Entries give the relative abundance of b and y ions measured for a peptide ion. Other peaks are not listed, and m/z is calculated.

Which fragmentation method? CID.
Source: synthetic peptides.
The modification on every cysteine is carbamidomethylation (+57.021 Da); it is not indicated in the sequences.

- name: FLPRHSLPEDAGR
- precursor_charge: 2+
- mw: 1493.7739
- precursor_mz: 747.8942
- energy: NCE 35
#Ion m/z;I;Ion
232.140;0.01;y2+
261.160;0.01;b2+
303.178;0.66;y3+
358.213;0.01;b3+
369.706;0.01;b6++
379.196;0.01;y7++
418.204;0.15;y4+
422.712;0.01;y8++
426.248;0.01;b7++
491.241;0.03;y9++
514.314;0.13;b4+
539.296;0.02;b9++
547.247;0.01;y5+
569.292;0.01;y10++
596.809;0.03;b10++
617.818;0.25;y11++
632.328;0.03;b11++
644.300;0.19;y6+
651.373;0.05;b5+
674.360;0.05;y12++
757.384;0.06;y7+
844.416;0.13;y8+
851.489;0.20;b7+
948.541;0.02;b8+
981.475;0.27;y9+
1077.584;0.21;b9+
1137.576;0.01;y10+
1192.611;1.00;b10+
1234.629;0.01;y11+
1263.648;0.01;b11+
1320.670;0.04;b12+
1347.713;0.01;y12+
//

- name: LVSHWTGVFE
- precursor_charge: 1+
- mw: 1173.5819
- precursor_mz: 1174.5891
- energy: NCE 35
#Ion m/z;I;Ion
437.251;0.02;b4+
451.219;0.01;y4+
552.266;0.01;y5+
623.330;0.19;b5+
724.378;0.15;b6+
738.346;0.06;y6+
781.399;0.19;b7+
875.405;0.12;y7+
880.468;1.00;b8+
962.437;0.16;y8+
1027.536;0.61;b9+
1061.505;0.01;y9+
//

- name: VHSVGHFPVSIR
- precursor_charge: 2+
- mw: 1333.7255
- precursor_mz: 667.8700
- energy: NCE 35
#Ion m/z;I;Ion
237.135;0.27;b2+
288.203;0.07;y2+
309.161;0.01;b6++
324.167;0.09;b3+
375.235;0.08;y3+
423.235;0.05;b4+
428.245;1.00;y7++
431.222;0.01;b8++
456.756;0.02;y8++
474.303;0.02;y4+
480.257;0.09;b5+
506.290;0.01;y9++
524.272;0.01;b10++
549.806;0.42;y10++
571.356;0.39;y5+
617.315;0.17;b6+
618.336;0.37;y11++
718.425;0.29;y6+
764.384;0.19;b7+
855.484;0.22;y7+
861.437;0.02;b8+
912.505;0.40;y8+
960.505;0.04;b9+
1011.573;0.24;y9+
1047.537;0.02;b10+
1098.605;0.53;y10+
1160.621;0.04;b11+
//

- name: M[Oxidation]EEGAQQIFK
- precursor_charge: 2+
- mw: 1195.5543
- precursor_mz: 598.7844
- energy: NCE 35
#Ion m/z;I;Ion
277.085;0.32;b2+
294.181;0.34;y2+
332.195;0.18;y5++
396.224;0.05;y7++
406.128;0.45;b3+
407.265;0.26;y3+
460.745;0.09;y8++
463.149;0.08;b4+
525.267;0.05;y9++
534.186;0.19;b5+
535.324;0.46;y4+
662.245;0.10;b6+
663.382;0.29;y5+
734.420;0.19;y6+
790.304;0.09;b7+
791.441;1.00;y7+
903.388;0.37;b8+
920.484;0.81;y8+
1049.526;0.08;y9+
1050.456;0.27;b9+
//

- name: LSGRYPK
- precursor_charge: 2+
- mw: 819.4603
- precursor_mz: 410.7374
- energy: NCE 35
#Ion m/z;I;Ion
147.113;0.03;y1+
201.123;0.05;b2+
244.166;0.02;y2+
258.145;0.01;b3+
282.169;0.01;y4++
289.158;0.01;b5++
310.679;0.03;y5++
337.685;0.03;b6++
354.195;1.00;y6++
407.229;0.01;y3+
414.246;0.01;b4+
563.330;0.01;y4+
577.309;0.04;b5+
620.352;0.04;y5+
674.362;0.01;b6+
707.383;0.22;y6+
//

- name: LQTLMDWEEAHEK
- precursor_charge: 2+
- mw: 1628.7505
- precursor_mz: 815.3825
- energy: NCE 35
#Ion m/z;I;Ion
242.150;0.07;b2+
276.155;0.03;y2+
343.198;0.11;b3+
413.214;0.12;y3+
456.282;0.06;b4+
464.712;0.01;y7++
484.251;0.17;y4+
522.225;0.01;y8++
587.745;0.13;y9++
613.294;0.22;y5+
644.287;0.06;y10++
677.808;0.01;b11++
694.811;0.72;y11++
702.349;0.13;b6+
742.330;0.36;b12++
742.337;0.36;y6+
758.840;0.10;y12++
888.428;0.05;b7+
928.416;0.71;y7+
1017.471;0.06;b8+
1043.443;1.00;y8+
1146.514;0.05;b9+
1174.483;0.98;y9+
1217.551;0.05;b10+
1287.567;0.44;y10+
1354.610;0.15;b11+
1388.615;0.93;y11+
1483.652;0.10;b12+
1516.674;0.01;y12+
//

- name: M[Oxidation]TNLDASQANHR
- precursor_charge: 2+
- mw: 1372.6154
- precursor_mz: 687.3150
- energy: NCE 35
#Ion m/z;I;Ion
249.090;0.14;b2+
312.178;0.14;y2+
363.133;0.11;b3+
392.196;0.01;y7++
426.221;0.20;y3+
449.710;0.02;y8++
476.217;0.27;b4+
497.258;0.34;y4+
506.252;0.04;y9++
563.273;0.21;y10++
591.244;0.59;b5+
600.259;0.05;b11++
613.797;0.09;y11++
625.316;0.24;y5+
662.281;0.15;b6+
712.349;0.40;y6+
749.313;0.05;b7+
783.386;1.00;y7+
877.372;0.07;b8+
898.413;0.54;y8+
948.409;0.08;b9+
1011.497;0.14;y9+
1062.452;0.06;b10+
1125.540;0.09;y10+
1199.511;0.09;b11+
1226.587;0.03;y11+
//

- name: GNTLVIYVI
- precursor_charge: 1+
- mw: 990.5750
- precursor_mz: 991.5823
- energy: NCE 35
#Ion m/z;I;Ion
485.272;0.03;b5+
598.356;0.07;b6+
606.386;0.01;y5+
719.470;0.01;y6+
761.419;0.13;b7+
820.518;0.01;y7+
860.488;1.00;b8+
934.561;0.01;y8+
//

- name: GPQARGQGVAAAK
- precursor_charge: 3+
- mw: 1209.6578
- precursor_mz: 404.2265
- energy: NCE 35
#Ion m/z;I;Ion
147.113;0.02;y1+
155.081;0.08;b2+
180.616;0.01;y4++
218.150;0.03;y2+
230.150;0.01;y5++
255.643;0.05;b5++
258.661;0.03;y6++
283.140;0.04;b3+
284.154;0.02;b6++
289.187;0.01;y3+
322.690;0.01;y7++
348.183;0.04;b7++
351.201;0.03;y8++
354.177;0.03;b4+
360.224;0.14;y4+
426.228;0.04;b9++
429.251;0.15;y9++
459.293;0.04;y5+
464.770;0.67;y10++
497.265;0.03;b11++
510.278;0.01;b5+
516.314;0.11;y6+
528.799;1.00;y11++
532.783;0.05;b12++
567.300;0.02;b6+
577.325;0.01;y12++
644.373;0.01;y7+
695.358;0.01;b7+
701.394;0.02;y8+
752.380;0.01;b8+
851.448;0.01;b9+
922.485;0.01;b10+
928.532;0.01;y10+
//

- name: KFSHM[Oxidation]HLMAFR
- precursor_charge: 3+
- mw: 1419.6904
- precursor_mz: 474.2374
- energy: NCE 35
#Ion m/z;I;Ion
175.119;0.26;y1+
182.105;0.01;b3++
197.116;0.02;y3++
276.171;0.04;b2+
319.178;0.01;y5++
322.187;0.06;y2+
324.152;0.03;b5++
363.203;0.05;b3+
387.708;0.16;y6++
392.682;0.13;b6++
393.224;0.17;y3+
449.224;0.21;b7++
461.225;0.16;y7++
500.262;0.03;b4+
514.744;0.05;b8++
524.265;0.26;y4+
529.755;0.11;y8++
550.262;0.03;b9++
573.271;0.23;y9++
623.797;0.21;b10++
637.349;0.22;y5+
646.805;1.00;y10++
647.297;1.00;b5+
774.408;0.06;y6+
784.356;0.03;b6+
921.443;0.01;y7+
//